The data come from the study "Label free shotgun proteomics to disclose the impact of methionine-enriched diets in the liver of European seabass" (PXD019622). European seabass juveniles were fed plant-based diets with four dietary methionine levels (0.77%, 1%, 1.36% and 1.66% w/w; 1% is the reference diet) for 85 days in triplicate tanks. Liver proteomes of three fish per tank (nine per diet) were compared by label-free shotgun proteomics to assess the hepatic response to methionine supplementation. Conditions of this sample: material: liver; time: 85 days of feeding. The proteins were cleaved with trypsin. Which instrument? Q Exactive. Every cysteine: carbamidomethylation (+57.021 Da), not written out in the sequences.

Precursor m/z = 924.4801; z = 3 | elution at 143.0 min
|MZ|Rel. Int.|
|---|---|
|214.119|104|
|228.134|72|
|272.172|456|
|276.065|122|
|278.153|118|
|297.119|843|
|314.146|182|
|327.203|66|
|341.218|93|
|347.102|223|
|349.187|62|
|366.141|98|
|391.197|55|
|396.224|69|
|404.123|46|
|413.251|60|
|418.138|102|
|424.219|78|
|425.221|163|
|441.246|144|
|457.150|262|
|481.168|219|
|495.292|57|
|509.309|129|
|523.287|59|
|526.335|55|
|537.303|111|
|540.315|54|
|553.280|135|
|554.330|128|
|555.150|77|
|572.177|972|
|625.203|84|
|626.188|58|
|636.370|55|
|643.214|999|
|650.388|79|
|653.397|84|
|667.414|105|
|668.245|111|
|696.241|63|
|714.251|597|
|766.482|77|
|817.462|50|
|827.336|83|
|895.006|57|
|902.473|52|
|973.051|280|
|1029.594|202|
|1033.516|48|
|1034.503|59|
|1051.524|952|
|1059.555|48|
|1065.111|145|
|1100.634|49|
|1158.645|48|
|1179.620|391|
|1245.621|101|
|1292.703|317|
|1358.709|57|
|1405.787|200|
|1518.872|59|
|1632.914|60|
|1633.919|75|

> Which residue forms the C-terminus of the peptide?
That is lysine (K).

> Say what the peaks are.
228.13,internal NL
276.07,internal CD
278.15,y2+
297.12,b3+
327.20,internal VNL
341.22,internal NLL
347.10,internal CDA
404.12,internal QCD
418.14,internal CDAA
425.22,y3+
441.25,internal KPNT
457.15,b4+
553.28,y4+
555.15,b5-NH3+
572.18,b5+
625.20,b6-H2O+
626.19,b6-NH3+
643.21,b6+
696.24,b7-H2O+
714.25,b7+
827.34,b8+
895.01,y16++
973.05,y18++
1029.59,y19++
1033.52,y9-H2O+
1034.50,y9-NH3+
1051.52,y9+
1065.11,y20++
1100.63,y21++
1179.62,y10+
1292.70,y11+
1405.79,y12+
1518.87,y13+
1632.91,y14+
1633.92,y14+ isotope

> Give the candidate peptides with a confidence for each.
[Gln->pyro-Glu]-QGQCDAALVGGVNLLLKPNTSVQFMK
Estimated probability: 99%
Probable co-eluting peptide: VGGYILGEFGNLIAGDPR (2+), giving b3+ 214.12, y2+ 272.17, y10+ 1059.56, y12+ 1245.62, y13+ 1358.71